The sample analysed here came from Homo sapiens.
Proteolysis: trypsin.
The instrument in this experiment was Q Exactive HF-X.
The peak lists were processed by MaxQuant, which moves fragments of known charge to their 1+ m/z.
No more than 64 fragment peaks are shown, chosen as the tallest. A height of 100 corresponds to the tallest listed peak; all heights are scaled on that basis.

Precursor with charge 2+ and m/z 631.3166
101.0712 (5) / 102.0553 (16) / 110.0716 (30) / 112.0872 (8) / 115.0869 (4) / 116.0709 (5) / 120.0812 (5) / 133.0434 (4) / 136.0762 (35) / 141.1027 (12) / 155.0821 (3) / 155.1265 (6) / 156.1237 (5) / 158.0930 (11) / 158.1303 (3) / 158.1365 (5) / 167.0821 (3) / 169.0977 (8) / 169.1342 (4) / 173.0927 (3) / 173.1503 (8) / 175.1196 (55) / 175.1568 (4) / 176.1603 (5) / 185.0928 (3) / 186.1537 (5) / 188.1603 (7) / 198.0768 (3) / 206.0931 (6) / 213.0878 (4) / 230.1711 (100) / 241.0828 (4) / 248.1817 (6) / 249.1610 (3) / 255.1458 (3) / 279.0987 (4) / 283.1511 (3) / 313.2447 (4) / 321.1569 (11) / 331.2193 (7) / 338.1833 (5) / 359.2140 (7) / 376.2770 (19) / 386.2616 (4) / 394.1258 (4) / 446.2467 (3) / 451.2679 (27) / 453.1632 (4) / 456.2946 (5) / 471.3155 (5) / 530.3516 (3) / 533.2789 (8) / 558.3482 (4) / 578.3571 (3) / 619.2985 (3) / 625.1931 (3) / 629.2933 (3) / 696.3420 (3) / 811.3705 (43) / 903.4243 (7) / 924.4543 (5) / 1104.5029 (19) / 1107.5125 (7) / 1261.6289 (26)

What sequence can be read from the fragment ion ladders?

The precursor ion at m/z 631.3166 carries charge 2+, so its neutral mass is 1260.619 Da.

Reading the y ions from the C-terminus, with water plus a proton (19.018) as the start:
y1 175.1196: +156.1018 = R
y2 338.1833: +163.0637 = Y
y3 451.2679: +113.0846 = L/I
y? 903.4243: +452.1564 = an open gap
The whole peptide (MH+) lies 358.20 above the last y ion, matching E with the terminal +229.16

The b-ion series, read from the N-terminus, with a start of 1.007 (one proton):
b1 359.2140: +358.2067 = E with the terminal +229.16
b2 446.2467: +87.0327 = S
b3 533.2789: +87.0322 = S
b4 696.3420: +163.0631 = Y
b5 811.3705: +115.0285 = D
b6 924.4543: +113.0838 = L/I
Delta mass, final b ion to full peptide (MH+ minus water): 319.16 = possibly R + Y (order not shown)

The spectrum is assigned to [+229.1629]-ESSYDIYR, calculated mass 1260.619 Da. The ladders do not distinguish L from I.

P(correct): 0.99
Peak labels: 102.06 (imm. E); 112.09 (imm. R-17); 136.08 (imm. Y); 158.09 (y1-17); 175.12 (y1); 230.17 (cleaved tag); 321.16 (y2-17); 331.22 (a1); 338.18 (y2); 359.21 (b1); 446.25 (b2); 451.27 (y3); 453.16 (int. SSYD); 533.28 (b3); 696.34 (b4); 811.37 (b5); 903.42 (y7); 924.45 (b6); 1261.63 (parent)